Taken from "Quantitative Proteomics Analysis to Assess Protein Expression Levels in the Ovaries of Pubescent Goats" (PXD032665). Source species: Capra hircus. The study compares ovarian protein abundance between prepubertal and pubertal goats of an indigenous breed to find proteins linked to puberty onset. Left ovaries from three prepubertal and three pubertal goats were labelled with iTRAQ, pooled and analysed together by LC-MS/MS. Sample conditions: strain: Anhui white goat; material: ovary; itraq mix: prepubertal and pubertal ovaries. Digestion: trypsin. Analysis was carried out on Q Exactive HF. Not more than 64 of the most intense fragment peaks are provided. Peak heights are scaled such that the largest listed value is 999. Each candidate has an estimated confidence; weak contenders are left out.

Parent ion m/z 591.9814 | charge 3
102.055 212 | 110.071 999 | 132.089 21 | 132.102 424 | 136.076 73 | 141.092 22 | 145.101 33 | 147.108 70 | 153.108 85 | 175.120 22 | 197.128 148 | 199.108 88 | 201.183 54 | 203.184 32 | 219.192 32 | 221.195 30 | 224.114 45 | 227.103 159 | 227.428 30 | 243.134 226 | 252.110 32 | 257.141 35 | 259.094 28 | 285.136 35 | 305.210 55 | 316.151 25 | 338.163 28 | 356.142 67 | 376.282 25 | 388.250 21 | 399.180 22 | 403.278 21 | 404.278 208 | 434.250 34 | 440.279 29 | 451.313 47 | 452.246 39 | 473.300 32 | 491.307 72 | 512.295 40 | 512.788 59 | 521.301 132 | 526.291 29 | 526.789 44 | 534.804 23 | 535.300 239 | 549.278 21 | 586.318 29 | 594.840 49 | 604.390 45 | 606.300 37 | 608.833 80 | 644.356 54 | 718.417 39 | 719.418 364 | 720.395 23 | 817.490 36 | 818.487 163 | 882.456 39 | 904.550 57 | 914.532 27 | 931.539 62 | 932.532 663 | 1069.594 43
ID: [iTRAQ8plex]-VSLDVNHFAPEEL
How sure: near certain
Modified residues: an iTRAQ 8-plex tag on the N-terminus; Formula: C73[13C]7H124N19[15N]O25; Theoretical neutral mass: 1772.9252 Da; Mass error: -1.6 ppm; Bonds covered: 10 of 12; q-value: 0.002; Neutral mass: 1772.922 Da; Specificity: one end was not made by the enzyme; Residues the ladder does not order: P10-E12
Ions assigned: imm E at 102.06 | imm H at 110.07 | y1 at 132.10 | internal PE-CO at 199.11 | internal NH-CO at 224.11 | internal PE at 227.10 | y2-H2O at 243.13 | internal NH at 252.11 | internal HF-CO at 257.14 | internal HF at 285.14 | intact tag at 305.21 | internal SLD at 316.15 | internal PEE at 356.14 | a1 at 376.28 | b1 at 404.28 | b2-H2O at 473.30 | b2 at 491.31 | b7-H2O²⁺ at 526.29 | b7-NH3²⁺ at 526.79 | b7²⁺ at 535.30 | precursor-NH3³⁺ at 586.32 | b3 at 604.39 | b8²⁺ at 608.83 | b9²⁺ at 644.36 | b4 at 719.42 | b5 at 818.49 | b6-H2O at 914.53 | b6 at 932.53 | b7 at 1069.59